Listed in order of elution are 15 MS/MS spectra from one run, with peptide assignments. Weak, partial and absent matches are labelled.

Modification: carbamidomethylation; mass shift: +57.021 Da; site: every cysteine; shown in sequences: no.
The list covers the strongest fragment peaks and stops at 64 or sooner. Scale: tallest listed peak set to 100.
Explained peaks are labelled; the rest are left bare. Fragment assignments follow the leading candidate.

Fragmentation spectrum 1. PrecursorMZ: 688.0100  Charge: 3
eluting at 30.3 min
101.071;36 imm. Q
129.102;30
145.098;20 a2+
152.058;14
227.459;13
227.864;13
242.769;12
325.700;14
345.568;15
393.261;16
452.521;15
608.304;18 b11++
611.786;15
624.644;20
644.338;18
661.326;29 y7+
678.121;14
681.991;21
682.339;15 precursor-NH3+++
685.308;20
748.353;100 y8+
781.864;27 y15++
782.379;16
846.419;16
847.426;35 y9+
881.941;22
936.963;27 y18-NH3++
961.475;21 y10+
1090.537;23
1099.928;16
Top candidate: TAQAKENTKENVSGAGETAR
Probability: 90%
Mods: none
Calculated monoisotopic mass: 2061.0087 Da
Precursor mass error: -0.2 ppm
Backbone bonds with an ion: 5 of 19
Measured neutral mass: 2061.008 Da

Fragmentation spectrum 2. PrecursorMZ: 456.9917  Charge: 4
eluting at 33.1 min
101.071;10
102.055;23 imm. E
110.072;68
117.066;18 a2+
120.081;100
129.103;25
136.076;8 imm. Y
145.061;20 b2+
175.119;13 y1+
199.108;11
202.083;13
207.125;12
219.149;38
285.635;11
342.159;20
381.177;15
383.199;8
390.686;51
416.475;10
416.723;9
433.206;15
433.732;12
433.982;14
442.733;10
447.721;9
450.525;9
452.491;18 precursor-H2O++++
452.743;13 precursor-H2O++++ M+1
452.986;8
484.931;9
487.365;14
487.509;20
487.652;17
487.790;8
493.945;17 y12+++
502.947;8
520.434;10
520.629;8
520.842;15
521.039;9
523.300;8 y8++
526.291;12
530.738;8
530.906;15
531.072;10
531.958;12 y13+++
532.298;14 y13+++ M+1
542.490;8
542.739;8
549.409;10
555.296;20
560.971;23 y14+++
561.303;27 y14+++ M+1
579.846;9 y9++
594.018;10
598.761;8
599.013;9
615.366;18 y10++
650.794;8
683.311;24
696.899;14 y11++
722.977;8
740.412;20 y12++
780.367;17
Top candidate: GSSNSYAIKKKDEIER
Probability: 99%
Mods: none
Calculated monoisotopic mass: 1823.9377 Da
Precursor mass error: -0.0 ppm
Backbone bonds with an ion: 8 of 15
Measured neutral mass: 1823.938 Da

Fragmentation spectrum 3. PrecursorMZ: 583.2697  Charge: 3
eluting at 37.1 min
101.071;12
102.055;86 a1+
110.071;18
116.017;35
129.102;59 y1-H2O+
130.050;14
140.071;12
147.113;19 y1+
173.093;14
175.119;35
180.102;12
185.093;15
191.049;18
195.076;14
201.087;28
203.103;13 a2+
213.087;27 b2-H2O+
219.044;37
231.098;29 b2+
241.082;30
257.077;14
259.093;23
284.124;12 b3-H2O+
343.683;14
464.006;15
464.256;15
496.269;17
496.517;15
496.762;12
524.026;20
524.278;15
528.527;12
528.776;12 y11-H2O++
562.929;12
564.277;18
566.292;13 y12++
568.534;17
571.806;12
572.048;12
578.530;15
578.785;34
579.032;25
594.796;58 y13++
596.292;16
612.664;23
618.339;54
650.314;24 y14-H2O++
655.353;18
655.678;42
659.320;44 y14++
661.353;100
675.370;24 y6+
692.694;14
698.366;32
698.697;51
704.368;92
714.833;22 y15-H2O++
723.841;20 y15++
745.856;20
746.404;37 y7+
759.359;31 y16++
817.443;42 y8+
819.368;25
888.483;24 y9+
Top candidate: ETAEEGGDAAAAAEEAKK
Probability: 99%
Mods: none
Calculated monoisotopic mass: 1746.7908 Da
Precursor mass error: -2.0 ppm
Backbone bonds with an ion: 10 of 17
Measured neutral mass: 1746.787 Da

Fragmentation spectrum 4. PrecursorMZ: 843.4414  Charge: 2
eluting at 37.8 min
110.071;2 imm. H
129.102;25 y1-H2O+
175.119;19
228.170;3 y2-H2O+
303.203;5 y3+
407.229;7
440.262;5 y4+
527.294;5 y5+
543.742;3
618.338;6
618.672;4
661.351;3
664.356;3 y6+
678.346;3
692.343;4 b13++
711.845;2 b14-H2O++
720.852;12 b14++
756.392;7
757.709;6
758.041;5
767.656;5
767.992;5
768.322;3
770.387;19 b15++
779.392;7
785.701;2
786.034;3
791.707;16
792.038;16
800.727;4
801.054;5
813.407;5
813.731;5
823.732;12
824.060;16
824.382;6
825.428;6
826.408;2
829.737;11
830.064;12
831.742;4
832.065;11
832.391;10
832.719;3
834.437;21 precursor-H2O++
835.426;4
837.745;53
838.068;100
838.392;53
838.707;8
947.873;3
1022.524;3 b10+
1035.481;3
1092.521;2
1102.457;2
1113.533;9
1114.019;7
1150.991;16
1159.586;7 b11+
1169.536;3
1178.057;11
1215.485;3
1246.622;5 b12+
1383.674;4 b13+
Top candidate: SRVGFSTSSLHSHGVK
Probability: 90%
Mods: none
Calculated monoisotopic mass: 1684.8645 Da
Precursor mass error: +2.2 ppm
Backbone bonds with an ion: 6 of 15
Measured neutral mass: 1684.868 Da

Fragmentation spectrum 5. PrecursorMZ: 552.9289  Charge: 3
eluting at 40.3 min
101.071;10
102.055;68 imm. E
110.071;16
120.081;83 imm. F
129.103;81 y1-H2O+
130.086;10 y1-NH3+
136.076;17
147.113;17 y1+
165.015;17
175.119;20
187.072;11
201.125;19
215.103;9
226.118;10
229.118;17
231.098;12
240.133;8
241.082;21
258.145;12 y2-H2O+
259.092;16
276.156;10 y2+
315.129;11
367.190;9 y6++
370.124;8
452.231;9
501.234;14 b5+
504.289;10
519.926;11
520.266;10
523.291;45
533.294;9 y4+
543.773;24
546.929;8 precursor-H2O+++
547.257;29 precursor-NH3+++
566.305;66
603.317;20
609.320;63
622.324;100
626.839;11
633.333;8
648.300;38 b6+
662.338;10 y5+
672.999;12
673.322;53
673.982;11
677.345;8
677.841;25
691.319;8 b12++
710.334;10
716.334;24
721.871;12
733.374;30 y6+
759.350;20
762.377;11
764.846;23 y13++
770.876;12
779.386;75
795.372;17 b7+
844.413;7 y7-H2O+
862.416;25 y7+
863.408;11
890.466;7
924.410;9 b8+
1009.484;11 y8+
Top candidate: KGEGEFFEAEKEEK
Probability: 99%
Mods: none
Calculated monoisotopic mass: 1655.7679 Da
Precursor mass error: -1.8 ppm
Backbone bonds with an ion: 9 of 13
Measured neutral mass: 1655.765 Da

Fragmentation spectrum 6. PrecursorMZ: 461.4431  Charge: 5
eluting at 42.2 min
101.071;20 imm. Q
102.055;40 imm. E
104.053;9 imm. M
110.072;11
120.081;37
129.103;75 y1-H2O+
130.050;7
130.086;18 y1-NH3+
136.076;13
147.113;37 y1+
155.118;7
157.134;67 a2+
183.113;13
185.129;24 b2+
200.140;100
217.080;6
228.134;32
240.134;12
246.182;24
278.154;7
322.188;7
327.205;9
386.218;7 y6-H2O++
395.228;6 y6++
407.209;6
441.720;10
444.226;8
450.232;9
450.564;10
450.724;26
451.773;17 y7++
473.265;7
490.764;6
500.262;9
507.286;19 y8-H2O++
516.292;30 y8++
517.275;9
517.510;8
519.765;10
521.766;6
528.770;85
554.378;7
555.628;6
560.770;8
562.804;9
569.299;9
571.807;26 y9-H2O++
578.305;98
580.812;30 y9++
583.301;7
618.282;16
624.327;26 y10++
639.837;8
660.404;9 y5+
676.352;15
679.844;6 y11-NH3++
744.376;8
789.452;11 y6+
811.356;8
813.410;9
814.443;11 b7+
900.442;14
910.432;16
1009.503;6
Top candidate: ALQKIMENQSEELEEKQKK
Probability: 99%
Mods: none
Calculated monoisotopic mass: 2302.1839 Da
Precursor mass error: -2.1 ppm
Backbone bonds with an ion: 9 of 18
Measured neutral mass: 2302.179 Da

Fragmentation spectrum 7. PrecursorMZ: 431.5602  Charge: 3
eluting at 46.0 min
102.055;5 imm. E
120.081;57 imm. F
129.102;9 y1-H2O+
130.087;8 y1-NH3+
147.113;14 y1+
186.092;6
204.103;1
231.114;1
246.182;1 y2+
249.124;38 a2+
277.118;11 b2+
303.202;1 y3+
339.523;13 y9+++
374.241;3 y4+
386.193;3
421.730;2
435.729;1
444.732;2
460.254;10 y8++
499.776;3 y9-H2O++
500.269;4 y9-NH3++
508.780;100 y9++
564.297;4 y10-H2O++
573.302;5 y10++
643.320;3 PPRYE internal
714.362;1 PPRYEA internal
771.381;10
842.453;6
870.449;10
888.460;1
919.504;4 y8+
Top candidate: FEPPRYEAGVK
Probability: 99%
Mods: none
Calculated monoisotopic mass: 1291.6561 Da
Precursor mass error: +2.1 ppm
Backbone bonds with an ion: 7 of 10
Measured neutral mass: 1291.659 Da

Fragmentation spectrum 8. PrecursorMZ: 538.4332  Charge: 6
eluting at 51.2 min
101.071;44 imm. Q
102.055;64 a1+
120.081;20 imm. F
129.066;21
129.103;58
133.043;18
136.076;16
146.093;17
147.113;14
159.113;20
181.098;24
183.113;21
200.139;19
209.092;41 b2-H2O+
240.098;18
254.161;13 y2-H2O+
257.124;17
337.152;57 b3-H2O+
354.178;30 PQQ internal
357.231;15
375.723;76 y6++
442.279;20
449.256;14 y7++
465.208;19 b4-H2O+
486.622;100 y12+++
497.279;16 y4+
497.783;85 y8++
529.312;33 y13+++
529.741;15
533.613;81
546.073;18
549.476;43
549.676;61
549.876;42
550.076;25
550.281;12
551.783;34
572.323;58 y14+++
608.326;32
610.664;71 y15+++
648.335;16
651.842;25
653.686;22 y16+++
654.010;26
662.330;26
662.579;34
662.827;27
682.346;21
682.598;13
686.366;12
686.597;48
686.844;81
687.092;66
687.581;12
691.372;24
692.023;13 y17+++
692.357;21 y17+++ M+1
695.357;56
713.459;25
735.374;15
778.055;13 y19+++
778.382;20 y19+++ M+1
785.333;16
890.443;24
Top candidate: EPQQPGEKEEDEDEQPRPIPFPRPQPR
Probability: 90%
Mods: none
Calculated monoisotopic mass: 3224.5487 Da
Precursor mass error: +2.1 ppm
Backbone bonds with an ion: 11 of 26
Measured neutral mass: 3224.556 Da

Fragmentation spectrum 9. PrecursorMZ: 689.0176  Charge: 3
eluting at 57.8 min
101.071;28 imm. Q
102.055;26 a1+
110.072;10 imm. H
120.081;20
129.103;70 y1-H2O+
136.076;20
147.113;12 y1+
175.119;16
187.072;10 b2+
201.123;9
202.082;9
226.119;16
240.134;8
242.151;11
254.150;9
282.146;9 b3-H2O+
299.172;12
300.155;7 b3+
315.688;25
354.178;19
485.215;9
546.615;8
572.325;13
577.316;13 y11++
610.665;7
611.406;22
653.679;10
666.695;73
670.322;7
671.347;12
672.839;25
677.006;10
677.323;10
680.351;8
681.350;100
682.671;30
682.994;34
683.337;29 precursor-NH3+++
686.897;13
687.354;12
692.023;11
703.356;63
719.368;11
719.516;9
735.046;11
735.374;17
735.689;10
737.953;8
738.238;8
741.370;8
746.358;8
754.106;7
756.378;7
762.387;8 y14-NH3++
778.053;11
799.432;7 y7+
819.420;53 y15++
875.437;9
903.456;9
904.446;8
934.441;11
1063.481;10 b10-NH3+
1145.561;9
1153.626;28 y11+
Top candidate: EGLQPQQMPASVHSSLVEK
Probability: 90%
Mods: none
Calculated monoisotopic mass: 2064.0310 Da
Precursor mass error: -0.0 ppm
Backbone bonds with an ion: 6 of 18
Measured neutral mass: 2064.031 Da

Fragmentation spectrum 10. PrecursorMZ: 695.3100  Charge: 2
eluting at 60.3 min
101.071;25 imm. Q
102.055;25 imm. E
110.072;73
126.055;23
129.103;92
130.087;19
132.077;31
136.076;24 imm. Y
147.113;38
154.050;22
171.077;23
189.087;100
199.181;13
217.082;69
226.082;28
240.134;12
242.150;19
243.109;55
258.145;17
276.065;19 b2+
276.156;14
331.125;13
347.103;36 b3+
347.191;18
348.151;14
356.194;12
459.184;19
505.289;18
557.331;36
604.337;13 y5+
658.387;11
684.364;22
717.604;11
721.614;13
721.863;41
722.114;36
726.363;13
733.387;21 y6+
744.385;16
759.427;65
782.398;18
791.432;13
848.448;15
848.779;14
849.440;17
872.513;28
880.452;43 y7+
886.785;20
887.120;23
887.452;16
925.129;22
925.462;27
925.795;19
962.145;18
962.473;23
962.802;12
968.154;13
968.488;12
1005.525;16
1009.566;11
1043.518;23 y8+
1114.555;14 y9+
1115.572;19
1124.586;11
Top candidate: CDAYFETIQSR
Probability: 90%
Mods: only the fixed ones
Calculated monoisotopic mass: 1388.6031 Da
Precursor mass error: +1.7 ppm
Backbone bonds with an ion: 5 of 10
Measured neutral mass: 1388.605 Da

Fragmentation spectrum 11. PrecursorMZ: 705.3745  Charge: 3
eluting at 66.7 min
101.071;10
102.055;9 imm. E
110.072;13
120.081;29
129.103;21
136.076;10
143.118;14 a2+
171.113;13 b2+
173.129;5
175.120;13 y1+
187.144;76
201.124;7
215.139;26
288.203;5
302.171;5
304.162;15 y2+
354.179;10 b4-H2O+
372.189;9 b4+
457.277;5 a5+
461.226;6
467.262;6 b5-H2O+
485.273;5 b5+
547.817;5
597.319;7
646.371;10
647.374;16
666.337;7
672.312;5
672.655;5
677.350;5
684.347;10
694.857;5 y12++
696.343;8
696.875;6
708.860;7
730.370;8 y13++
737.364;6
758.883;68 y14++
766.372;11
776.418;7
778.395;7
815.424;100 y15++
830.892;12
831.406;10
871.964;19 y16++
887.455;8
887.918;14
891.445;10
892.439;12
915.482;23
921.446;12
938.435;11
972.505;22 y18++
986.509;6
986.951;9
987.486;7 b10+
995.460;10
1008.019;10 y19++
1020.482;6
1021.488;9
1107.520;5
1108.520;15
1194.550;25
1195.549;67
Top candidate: VANSIIGATCLVASPAERER
Probability: 99%
Mods: only the fixed ones
Calculated monoisotopic mass: 2113.0950 Da
Precursor mass error: +3.2 ppm
Backbone bonds with an ion: 10 of 19
Measured neutral mass: 2113.102 Da

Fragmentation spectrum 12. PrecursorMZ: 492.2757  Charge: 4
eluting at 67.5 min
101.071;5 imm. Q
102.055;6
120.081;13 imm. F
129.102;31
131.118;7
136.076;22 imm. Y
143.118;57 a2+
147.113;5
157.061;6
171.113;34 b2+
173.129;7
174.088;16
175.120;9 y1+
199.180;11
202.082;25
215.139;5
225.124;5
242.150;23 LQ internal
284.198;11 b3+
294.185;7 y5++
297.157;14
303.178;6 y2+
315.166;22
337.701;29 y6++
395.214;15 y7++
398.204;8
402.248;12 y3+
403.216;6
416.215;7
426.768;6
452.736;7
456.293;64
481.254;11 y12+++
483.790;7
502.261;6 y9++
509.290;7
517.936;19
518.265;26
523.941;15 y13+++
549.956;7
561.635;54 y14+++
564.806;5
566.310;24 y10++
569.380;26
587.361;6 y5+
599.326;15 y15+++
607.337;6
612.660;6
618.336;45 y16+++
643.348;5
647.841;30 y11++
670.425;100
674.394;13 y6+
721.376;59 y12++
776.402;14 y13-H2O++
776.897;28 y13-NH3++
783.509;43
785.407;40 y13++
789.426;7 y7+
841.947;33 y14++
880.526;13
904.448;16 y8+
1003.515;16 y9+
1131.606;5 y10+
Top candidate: LGILQFYKVDDSGKVQR
Probability: 99%
Mods: none
Calculated monoisotopic mass: 1965.0684 Da
Precursor mass error: +2.7 ppm
Backbone bonds with an ion: 15 of 16
Measured neutral mass: 1965.074 Da

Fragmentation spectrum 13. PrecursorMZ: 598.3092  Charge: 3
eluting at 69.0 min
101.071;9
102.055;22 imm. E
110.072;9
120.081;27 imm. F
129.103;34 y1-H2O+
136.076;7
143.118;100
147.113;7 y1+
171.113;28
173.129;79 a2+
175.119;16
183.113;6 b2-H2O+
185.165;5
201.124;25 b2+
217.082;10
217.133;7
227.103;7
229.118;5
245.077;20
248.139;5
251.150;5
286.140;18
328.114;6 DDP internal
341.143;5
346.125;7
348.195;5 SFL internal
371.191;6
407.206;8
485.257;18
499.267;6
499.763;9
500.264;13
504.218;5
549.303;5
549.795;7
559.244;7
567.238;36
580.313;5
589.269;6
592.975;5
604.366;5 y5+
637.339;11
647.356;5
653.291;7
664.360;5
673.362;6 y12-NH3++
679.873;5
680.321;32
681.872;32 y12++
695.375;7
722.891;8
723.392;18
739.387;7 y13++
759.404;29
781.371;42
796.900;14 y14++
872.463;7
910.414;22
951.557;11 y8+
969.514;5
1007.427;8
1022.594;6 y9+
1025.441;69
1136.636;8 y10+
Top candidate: SLDDPENASFLESIKK
Probability: 90%
Mods: none
Calculated monoisotopic mass: 1791.8891 Da
Precursor mass error: +9.3 ppm
Backbone bonds with an ion: 8 of 15
Measured neutral mass: 1791.906 Da

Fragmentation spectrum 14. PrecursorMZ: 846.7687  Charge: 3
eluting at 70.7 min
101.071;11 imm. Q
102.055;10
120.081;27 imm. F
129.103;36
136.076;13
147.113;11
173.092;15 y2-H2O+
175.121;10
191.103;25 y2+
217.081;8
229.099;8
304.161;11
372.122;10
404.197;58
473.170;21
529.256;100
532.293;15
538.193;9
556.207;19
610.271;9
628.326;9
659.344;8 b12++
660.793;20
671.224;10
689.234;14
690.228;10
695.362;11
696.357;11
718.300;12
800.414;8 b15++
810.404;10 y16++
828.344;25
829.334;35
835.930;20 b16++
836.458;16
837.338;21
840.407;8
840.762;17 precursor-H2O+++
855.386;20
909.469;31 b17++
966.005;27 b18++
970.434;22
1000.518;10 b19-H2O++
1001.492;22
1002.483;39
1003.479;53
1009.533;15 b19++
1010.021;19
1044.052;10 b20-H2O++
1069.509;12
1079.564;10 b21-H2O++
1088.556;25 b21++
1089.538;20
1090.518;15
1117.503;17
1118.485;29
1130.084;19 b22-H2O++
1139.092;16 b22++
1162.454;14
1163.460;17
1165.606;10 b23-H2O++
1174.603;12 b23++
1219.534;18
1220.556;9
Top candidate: LLGCHGPLANRQPGQAFLSSATATA
Probability: 90%
Mods: only the fixed ones
Calculated monoisotopic mass: 2537.2809 Da
Precursor mass error: +1.3 ppm
Backbone bonds with an ion: 10 of 24
Measured neutral mass: 2537.284 Da

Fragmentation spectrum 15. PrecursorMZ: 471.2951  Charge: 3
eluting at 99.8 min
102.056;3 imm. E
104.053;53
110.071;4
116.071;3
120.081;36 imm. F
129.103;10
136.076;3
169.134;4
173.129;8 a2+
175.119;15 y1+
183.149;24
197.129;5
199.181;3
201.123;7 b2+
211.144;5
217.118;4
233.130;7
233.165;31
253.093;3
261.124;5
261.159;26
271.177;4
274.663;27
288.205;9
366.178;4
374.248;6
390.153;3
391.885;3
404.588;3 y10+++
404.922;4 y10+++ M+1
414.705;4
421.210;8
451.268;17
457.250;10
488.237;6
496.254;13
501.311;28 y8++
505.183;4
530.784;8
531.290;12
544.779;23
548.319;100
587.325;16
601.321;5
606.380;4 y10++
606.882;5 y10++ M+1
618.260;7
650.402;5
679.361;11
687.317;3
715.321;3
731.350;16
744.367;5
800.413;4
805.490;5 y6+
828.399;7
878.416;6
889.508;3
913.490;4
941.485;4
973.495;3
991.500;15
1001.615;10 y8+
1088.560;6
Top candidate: ISPLPVLKEIFR
Probability: 70%
Not ruled out: ISPIPVLKEIFR (20%)
Measured neutral mass: 1410.863 Da
Probable second peptide in the scan: LFLLDHHDPIMPYLR, 4+, precursor 470.75. Ions: b2+ 261.159, y2+ 288.205, y3+ 451.268, y4+ 548.319, y5+ 679.361, b8+ 991.500, b9+ 1088.560

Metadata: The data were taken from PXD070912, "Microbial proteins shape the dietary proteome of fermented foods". The protein sample was treated with trypsin for digestion. Which instrument and fragmentation? Orbitrap Exploris 480 and HCD.